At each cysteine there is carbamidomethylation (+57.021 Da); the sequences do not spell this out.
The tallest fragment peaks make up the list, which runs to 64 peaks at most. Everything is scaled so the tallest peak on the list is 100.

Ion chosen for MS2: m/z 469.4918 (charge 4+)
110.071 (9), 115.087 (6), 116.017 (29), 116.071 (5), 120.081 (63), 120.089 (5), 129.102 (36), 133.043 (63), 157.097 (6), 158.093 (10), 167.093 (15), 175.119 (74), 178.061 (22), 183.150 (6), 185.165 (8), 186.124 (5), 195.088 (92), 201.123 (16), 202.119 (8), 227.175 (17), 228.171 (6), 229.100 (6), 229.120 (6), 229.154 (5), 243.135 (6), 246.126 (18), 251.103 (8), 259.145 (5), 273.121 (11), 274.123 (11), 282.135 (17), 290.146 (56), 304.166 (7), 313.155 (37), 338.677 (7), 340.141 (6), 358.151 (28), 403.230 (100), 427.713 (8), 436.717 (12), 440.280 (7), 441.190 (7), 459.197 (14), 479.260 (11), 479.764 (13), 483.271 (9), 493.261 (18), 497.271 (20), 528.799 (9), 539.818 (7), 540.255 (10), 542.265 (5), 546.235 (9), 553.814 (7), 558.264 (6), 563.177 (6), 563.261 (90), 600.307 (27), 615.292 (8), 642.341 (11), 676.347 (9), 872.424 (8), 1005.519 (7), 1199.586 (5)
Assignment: GHYTVGKEIVDLCLDR
Confidence in the match: 0.99
Runners-up: n/a
Modified residues: only the fixed ones | Chemical formula: C81H131N23O26S | Calculated monoisotopic mass: 1873.9356 Da | Bond coverage: 12 of 15 | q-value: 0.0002 | Neutral mass: 1873.938 Da | Order taken from the database: G1-H2, K7-E8, V10-D11
Fragment matches:
110.071 9 H immonium
115.087 6 ?
116.017 29 ?
116.071 5 ?
120.081 63 ?
120.089 5 ?
129.102 36 VG-CO internal
133.043 63 C(cam) immonium
157.097 6 VG internal
158.093 10 y1-NH3
167.093 15 a2
175.119 74 y1
178.061 22 ?
183.150 6 ?
185.165 8 ?
186.124 5 GK internal
195.088 92 b2
201.123 16 TV internal
202.119 8 y3^2
227.175 17 ?
228.171 6 ?
229.100 6 ?
229.120 6 DL internal
229.154 5 ?
243.135 6 EI internal
246.126 18 LC-CO internal
251.103 8 ?
259.145 5 ?
273.121 11 y2-NH3
274.123 11 LC internal
282.135 17 y4^2
290.146 56 y2
304.166 7 ?
313.155 37 ?
338.677 7 y5^2
340.141 6 b3-H2O
358.151 28 b3
403.230 100 y3
427.713 8 b8-H2O^2
436.717 12 b8^2
440.280 7 ?
441.190 7 b4-H2O
459.197 14 b4
479.260 11 ?
479.764 13 ?
483.271 9 ?
493.261 18 b9^2
497.271 20 ?
528.799 9 ?
539.818 7 ?
540.255 10 b5-H2O
542.265 5 ?
546.235 9 y4-NH3
553.814 7 ?
558.264 6 b5
563.177 6 ?
563.261 90 y4
600.307 27 b11^2
615.292 8 b6
642.341 11 ?
676.347 9 y5
872.424 8 b8
1005.519 7 ?
1199.586 5 ?

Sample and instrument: Species of origin: Marchantia polymorpha. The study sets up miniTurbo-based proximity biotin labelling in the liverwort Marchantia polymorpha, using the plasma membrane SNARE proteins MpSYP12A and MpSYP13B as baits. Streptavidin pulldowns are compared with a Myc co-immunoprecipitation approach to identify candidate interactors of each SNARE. Digestion protease: trypsin. Instrument: Q Exactive; fragmentation: HCD.